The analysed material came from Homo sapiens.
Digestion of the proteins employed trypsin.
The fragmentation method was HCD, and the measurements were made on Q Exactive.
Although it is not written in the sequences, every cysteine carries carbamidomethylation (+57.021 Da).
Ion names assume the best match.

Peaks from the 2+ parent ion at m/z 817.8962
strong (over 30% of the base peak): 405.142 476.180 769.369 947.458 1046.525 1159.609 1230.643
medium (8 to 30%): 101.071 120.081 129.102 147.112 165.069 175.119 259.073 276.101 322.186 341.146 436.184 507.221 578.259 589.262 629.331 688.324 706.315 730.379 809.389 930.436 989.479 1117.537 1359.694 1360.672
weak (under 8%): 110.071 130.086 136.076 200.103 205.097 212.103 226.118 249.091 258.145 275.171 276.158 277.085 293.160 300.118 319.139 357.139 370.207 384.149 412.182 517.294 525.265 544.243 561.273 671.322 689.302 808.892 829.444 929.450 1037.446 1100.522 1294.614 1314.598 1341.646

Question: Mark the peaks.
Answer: 147.112 = y1, 436.184 = y3, 507.221 = y4, 578.259 = y5, 706.315 = y6, 947.458 = y8, 1046.525 = y9, 1159.609 = y10, 1230.643 = y11, 1359.694 = y12, 276.101 = b2, 405.142 = b3, 476.180 = b4, 589.262 = b5, 129.102 = y1-H2O, 130.086 = y1-NH3, 258.145 = y2-H2O, 929.450 = y8-H2O, 930.436 = y8-NH3, 212.103 = b2-CH4SO, 259.073 = b2-NH3, 341.146 = b3-CH4SO, 412.182 = b4-CH4SO, 525.265 = b5-CH4SO, 808.892 = p-H2O++, 200.103 = internal QA, 370.207 = internal QLQ, 101.071 = imm(Q)

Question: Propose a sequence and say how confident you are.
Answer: M(+15.99)QQ(+0.98)ALVQLQAACEK, probability 95%

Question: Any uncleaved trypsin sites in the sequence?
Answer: Count: 0.

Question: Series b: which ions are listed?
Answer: b2, b3, b4 and b5.